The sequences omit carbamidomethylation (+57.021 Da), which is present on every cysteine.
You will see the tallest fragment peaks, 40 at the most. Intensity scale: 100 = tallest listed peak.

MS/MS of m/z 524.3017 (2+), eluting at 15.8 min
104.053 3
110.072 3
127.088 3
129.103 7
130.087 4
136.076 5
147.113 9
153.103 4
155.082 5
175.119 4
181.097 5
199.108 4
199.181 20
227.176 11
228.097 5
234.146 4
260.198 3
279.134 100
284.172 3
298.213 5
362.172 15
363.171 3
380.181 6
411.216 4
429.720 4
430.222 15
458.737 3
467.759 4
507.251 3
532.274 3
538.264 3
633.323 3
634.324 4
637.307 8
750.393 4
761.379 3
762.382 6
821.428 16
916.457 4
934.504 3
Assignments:
- 147.113: y1
- 284.172: y2
- 637.307: y5
- 750.393: y6
- 821.428: y7
- 411.216: y7++
- 934.504: y8
- 467.759: y8++
- 227.176: b2
- 298.213: b3
- 129.103: y1-H2O
- 130.087: y1-NH3
- 199.181: a2
- 110.072: H immonium
Candidate: LLALSHEHK - 99%
Molecular formula: C47H78N14O13
Calculated mass: 1046.5873 Da
Bonds covered: 6 of 8
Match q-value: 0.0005
Protein match: Myomesin-1 (MYOM1, P52179)
Location: 1232-1240
Species: Homo sapiens
Neutral mass: 1046.589 Da

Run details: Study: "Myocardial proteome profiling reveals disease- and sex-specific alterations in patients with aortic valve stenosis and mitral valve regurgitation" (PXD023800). Sample organism: Homo sapiens. The sample: run type: pooled QC; method: Q Exactive HF-X, label-free data-dependent acquisition, unfractionated. Protease used: trypsin. Spectra were acquired by HCD fragmentation.